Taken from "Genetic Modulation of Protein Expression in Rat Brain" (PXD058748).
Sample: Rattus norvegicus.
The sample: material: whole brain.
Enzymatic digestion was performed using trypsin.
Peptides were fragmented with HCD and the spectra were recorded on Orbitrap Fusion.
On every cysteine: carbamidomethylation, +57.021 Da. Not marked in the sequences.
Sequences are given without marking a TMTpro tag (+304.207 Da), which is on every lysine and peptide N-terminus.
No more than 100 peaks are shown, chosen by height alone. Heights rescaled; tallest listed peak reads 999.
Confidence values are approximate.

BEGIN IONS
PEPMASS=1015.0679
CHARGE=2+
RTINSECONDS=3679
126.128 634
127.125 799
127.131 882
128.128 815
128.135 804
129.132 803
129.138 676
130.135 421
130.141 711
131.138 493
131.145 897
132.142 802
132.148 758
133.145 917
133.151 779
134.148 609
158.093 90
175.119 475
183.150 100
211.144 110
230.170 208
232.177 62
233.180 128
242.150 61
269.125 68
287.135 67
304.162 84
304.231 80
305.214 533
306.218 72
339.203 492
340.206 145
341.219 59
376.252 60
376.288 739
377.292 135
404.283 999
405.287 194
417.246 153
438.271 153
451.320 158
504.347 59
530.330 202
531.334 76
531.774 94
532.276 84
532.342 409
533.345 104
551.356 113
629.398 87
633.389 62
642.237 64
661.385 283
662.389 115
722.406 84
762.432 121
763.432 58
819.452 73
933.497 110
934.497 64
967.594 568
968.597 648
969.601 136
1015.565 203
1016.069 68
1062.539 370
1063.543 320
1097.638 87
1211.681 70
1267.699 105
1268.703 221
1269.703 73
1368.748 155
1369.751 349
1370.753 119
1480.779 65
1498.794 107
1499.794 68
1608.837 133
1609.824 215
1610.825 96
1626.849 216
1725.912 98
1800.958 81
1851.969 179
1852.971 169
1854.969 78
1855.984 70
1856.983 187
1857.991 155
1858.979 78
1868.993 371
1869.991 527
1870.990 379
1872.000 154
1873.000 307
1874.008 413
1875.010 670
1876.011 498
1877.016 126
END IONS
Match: VQETGNEPLQVLIER
Est. probability: 99%
Monoisotopic mass: 2028.1176 Da
Bond coverage: 12 of 14
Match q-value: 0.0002
Protein match: A-kinase anchoring protein 9 (Akap9, A0A0G2K548)
Organism: Rattus norvegicus
Order not shown by the fragments: P8-Q10
Ions assigned: reporter ion (126.128) | reporter ion (127.125) | reporter ion (127.131) | reporter ion (128.128) | reporter ion (128.135) | reporter ion (129.132) | reporter ion (129.138) | reporter ion (130.135) | reporter ion (130.141) | reporter ion (131.138) | reporter ion (131.145) | reporter ion (132.142) | reporter ion (132.148) | reporter ion (133.145) | reporter ion (133.151) | reporter ion (134.148) | y1-NH3 (158.093) | y1 (175.119) | y2-NH3 (287.135) | y2 (304.162) | whole tag (305.214) | whole tag M+1 (306.218) | PLQ internal (339.203) | PLQ internal M+1 (340.206) | LQV internal (341.219) | a1 (376.288) | a1 M+1 (377.292) | b1 (404.283) | b1 M+1 (405.287) | y3 (417.246) | PLQV internal (438.271) | a2 (504.347) | y4 (530.330) | y4 M+1 (531.334) | b2 (532.342) | b2 M+1 (533.345) | PLQVL internal (551.356) | y5 (629.398) | a3 (633.389) | b3 (661.385) | b3 M+1 (662.389) | b4 (762.432) | b4 M+1 (763.432) | b5 (819.452) | b6 (933.497) | b6 M+1 (934.497) | y8 (967.594) | y8 M+1 (968.597) | y8 M+2 (969.601) | b7 (1062.539) | b7 M+1 (1063.543) | y11 (1267.699) | y12 (1368.748) | y14-NH3 (1608.837)